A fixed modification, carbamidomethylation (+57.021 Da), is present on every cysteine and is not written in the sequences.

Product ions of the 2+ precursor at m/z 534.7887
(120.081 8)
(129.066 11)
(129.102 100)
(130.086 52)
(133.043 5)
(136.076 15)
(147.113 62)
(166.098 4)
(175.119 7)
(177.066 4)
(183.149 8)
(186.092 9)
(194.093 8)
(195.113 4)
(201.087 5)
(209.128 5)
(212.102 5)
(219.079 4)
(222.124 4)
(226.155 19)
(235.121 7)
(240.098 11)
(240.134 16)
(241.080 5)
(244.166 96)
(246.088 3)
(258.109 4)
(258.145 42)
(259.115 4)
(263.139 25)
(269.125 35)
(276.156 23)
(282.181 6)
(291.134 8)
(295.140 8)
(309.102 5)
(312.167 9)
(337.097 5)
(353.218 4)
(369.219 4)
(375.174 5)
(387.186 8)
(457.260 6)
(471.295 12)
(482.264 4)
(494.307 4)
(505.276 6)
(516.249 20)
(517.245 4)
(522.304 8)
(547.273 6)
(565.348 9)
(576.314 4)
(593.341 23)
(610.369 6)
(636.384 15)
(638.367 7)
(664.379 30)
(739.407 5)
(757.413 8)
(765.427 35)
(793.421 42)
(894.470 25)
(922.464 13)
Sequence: (+26)-ERPIAAEEK [0.70]; alternatively none of these [0.30]
Observed mass: 1067.563 Da
Peak assignments: 129.102 y1-H2O, 130.086 y1-NH3, 147.113 y1, 258.145 y2-H2O, 276.156 y2, 282.181 PIA internal, 295.140 b2-NH3, 312.167 b2, 353.218 PIAA internal, 387.186 y3-H2O, 457.260 y8^2, 482.264 PIAAE internal, 494.307 a4, 505.276 b4-NH3, 522.304 b4, 547.273 y5, 565.348 a5, 576.314 b5-NH3, 593.341 b5, 636.384 a6, 664.379 b6, 757.413 y7, 765.427 a7, 793.421 b7, 894.470 a8, 922.464 b8

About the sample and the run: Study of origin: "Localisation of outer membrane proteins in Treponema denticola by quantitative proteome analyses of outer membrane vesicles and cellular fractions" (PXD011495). The sample is from Treponema denticola ATCC 35405. Conditions of this sample: strain: ATCC 35405. Proteins were digested with trypsin. Which instrument and fragmentation? Q Exactive and HCD.